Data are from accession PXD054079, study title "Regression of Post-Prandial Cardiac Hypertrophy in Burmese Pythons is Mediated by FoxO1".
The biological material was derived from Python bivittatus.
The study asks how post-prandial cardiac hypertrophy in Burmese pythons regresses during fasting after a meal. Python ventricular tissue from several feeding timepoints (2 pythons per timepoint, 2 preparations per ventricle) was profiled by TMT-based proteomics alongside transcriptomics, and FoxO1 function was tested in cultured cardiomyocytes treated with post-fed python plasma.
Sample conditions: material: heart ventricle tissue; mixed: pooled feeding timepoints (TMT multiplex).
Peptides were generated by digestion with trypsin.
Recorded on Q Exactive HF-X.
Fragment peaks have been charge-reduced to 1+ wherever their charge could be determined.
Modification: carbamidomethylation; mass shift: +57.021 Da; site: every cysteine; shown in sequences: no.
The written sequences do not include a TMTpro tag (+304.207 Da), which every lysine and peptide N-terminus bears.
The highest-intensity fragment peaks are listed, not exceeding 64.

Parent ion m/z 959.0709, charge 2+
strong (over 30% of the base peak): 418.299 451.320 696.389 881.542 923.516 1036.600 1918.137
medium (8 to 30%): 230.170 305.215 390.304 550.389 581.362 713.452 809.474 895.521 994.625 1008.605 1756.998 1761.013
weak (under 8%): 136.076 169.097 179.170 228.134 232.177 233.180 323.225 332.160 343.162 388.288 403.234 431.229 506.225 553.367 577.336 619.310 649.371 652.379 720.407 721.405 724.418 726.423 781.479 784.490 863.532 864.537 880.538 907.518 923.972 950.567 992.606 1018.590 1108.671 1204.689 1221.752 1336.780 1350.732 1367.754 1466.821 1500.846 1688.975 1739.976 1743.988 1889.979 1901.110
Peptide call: IYDLNIPAYVK
Posterior probability: 99%
Theoretical neutral mass: 1916.1268 Da | Mass error: +0.2 ppm | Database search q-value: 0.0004 | Protein match: Cytoplasmic protein (NCK2, A0A9F2WKB6) | Protein positions: 109-119 | Species: Python bivittatus | Measured neutral mass: 1916.127 Da | Order not fixed by the main ion series: none
Interpreted peaks:
m/z 451.320: y1
m/z 550.389: y2
m/z 713.452: y3
m/z 784.490: y4
m/z 881.542: y5
m/z 994.625: y6
m/z 1108.671: y7
m/z 1221.752: y8
m/z 1336.780: y9
m/z 418.299: b1
m/z 581.362: b2
m/z 696.389: b3
m/z 809.474: b4
m/z 923.516: b5
m/z 1036.600: b6
m/z 1204.689: b8
m/z 1367.754: b9
m/z 1466.821: b10
m/z 1018.590: b6-H2O
m/z 1350.732: b9-NH3
m/z 390.304: a1
m/z 553.367: a2
m/z 781.479: a4
m/z 895.521: a5
m/z 1008.605: a6
m/z 950.567: p-NH3^2
m/z 169.097: PA internal
m/z 228.134: LN internal
m/z 332.160: PAY internal
m/z 343.162: DLN internal
m/z 431.229: PAYV internal
m/z 506.225: YDLN internal
m/z 136.076: imm(Y)
m/z 305.215: cleaved tag